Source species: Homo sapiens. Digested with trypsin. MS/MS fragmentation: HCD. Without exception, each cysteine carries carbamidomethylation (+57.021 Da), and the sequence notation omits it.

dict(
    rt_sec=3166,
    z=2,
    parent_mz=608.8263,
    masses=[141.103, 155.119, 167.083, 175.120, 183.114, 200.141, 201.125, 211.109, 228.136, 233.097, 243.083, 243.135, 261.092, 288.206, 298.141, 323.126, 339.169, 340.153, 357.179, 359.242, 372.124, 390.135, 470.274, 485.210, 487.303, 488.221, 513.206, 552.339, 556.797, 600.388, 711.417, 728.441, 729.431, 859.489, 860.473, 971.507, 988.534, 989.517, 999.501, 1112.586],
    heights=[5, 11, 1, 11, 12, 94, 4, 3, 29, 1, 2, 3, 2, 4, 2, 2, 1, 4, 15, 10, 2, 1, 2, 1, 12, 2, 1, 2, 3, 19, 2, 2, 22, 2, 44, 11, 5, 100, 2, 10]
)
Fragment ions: y1 +R = 175.120 | y2 +I = 288.206 | y3 +A = 359.242 | y4 +Q = 487.303 | y5 +L = 600.388 | y6 +Q[Deamidated] = 729.431 | y7 +M = 860.473 | y8 +E = 989.517 | b2 +NI = 228.136 | b3 +E = 357.179 | b4 +M = 488.221 | y4-17 = 470.274 | y8-18 = 971.507 | b2-17 = 211.109 | b3-18 = 339.169 | b3-17 = 340.153 | a2 = 200.141 | int EM-28 = 233.097 | int EM-18 = 243.083 | int IE = 243.135 | int EM = 261.092 | int EMQ[Deamidated]-18 = 372.124 | int EMQ[Deamidated] = 390.135
Rank 1: NIEMQ[Deamidated]LQAIR (almost certain)
PTMs: deamidation on Q5
Error: +8.1 ppm
Matched intensity: 85%
Protein match: Cilia- and flagella-associated protein 36 (CFAP36, Q96G28)
Measured neutral mass: 1215.638 Da
Stretches of unproven order: N1-I2